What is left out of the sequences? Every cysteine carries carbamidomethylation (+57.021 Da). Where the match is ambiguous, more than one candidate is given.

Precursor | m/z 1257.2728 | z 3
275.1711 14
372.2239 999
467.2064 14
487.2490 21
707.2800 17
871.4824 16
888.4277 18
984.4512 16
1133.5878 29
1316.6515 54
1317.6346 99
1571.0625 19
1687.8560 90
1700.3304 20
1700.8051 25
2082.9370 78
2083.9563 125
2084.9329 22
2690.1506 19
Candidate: VVWNNADNAIHTATSGTGASDPNSGKAFDTGLIDPGAK
How sure: low
Observed mass: 3768.797 Da
Matched peaks:
275.1711: y3
372.2239: y4
487.2490: y5
871.4824: y9
1133.5878: y11
1687.8560: y17
984.4512: b9
2082.9370: b21
1317.6346: b12-H2O
2083.9563: b21+i

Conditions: The sample was taken from Nitrososphaera viennensis EN76. Sample conditions: strain: EN76; material: cells; treatment: copper limitation (TETA chelator); time: 13 days; extract: TRIzol protein extract. The proteins underwent trypsin digestion. Measured on Q Exactive Plus. Processing: isotope clusters collapsed and converted to charge 1; other peaks left as measured.